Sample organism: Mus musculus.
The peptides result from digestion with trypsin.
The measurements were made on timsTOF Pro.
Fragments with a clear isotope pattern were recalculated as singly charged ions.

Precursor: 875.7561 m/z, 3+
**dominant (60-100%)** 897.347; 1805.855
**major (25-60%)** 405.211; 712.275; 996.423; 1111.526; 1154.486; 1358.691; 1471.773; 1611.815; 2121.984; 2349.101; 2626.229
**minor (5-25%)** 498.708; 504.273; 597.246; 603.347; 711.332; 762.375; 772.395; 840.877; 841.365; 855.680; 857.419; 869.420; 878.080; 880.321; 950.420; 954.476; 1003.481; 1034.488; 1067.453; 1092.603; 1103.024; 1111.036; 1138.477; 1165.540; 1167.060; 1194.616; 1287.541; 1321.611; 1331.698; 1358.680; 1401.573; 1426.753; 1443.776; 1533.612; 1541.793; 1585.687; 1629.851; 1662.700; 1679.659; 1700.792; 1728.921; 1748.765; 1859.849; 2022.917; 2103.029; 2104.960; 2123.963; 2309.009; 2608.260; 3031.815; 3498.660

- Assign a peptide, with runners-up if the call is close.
  #1 YIQVVYLHNNNISAVGQN[Deamidated]DFC[Carbamidomethyl]R (almost certain)

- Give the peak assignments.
  405.211,b3
498.708,y8^2
504.273,b4
597.246,y4
603.347,b5
712.275,y5
880.321,y7-NH3
897.347,y7
996.423,y8
1067.453,y9
1111.036,y19^2
1154.486,y10
1358.680,b11
1443.776,a12
1471.773,b12
1541.793,b13-NH3
1611.815,b14-H2O
1629.851,b14
1728.921,b15
1859.849,y16
2022.917,y17
2104.960,y18-NH3
2121.984,y18
2349.101,y20

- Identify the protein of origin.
  Decorin (Dcn, P28654), residues 288 to 309.

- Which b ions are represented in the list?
  b3, b4, b5, b11, b12, b14 and b15.